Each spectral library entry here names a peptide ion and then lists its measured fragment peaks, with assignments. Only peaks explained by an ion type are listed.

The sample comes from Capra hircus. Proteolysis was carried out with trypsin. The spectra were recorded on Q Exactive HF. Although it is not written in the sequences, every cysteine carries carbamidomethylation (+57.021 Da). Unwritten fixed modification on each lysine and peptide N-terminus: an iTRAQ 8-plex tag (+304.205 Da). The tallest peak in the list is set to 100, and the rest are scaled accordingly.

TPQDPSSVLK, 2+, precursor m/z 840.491
305.210,36 (whole tag);
341.145,44 (PQD internal);
406.255,95 (b1);
451.314,86 (y1);
564.397,51 (y2);
663.469,16 (y3);
728.383,21 (b4-H2O);
746.397,52 (b4);
750.499,16 (y4);
934.583,100 (y6);
1274.713,28 (y9)
Confidence: 99%